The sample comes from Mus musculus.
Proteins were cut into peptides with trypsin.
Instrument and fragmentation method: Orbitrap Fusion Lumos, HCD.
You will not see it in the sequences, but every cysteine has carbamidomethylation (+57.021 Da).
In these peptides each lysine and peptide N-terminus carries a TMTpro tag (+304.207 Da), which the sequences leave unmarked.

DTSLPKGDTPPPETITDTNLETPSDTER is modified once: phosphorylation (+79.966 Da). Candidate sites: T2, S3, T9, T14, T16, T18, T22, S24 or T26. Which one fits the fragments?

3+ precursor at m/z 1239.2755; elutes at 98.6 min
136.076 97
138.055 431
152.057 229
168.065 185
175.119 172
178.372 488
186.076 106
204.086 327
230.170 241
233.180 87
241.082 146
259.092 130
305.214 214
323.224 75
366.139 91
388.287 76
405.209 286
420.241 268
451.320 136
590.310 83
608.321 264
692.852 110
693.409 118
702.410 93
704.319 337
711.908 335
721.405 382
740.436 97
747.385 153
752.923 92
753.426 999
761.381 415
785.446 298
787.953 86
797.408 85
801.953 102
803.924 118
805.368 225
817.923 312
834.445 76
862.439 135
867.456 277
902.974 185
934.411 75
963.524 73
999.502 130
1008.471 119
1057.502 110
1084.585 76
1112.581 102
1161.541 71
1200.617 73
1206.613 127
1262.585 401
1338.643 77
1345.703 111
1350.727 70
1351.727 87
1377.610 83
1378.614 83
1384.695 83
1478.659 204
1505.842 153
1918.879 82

The site is T9, and the peptide is written DTSLPKGDT[Phospho]PPPETITDTNLETPSDTER. On the basis of y18++ at 1008.471 and y17 at 1918.879, the site that fits is T9, not T14. ion(s): b3 at 608.321, b8++ at 711.908 and b4 at 721.405 | fits: T9 | does not fit: S3. The evidence from b3 at 608.321, b8++ at 711.908 and b4 at 721.405 fits T9 and not T2.

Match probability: 99%
Assigned peaks: y1 175.119, intact tag 305.214, y3 405.209, b1 420.241, b3-H2O 590.310, b3 608.321, a4 693.409, int PKGD 702.410, y6 704.319, b8++ 711.908, b4 721.405, b9-H3PO4++ 753.426, b10-H3PO4++ 801.953, y7 805.368, y8 934.411, b13-H3PO4++ 963.524, y18++ 1008.471, y10 1161.541, precursor-H3PO4+++ 1206.613, y11 1262.585, y12 1377.610, y12 M+1 1378.614, y13 1478.659, b9-H3PO4 1505.842, y17 1918.879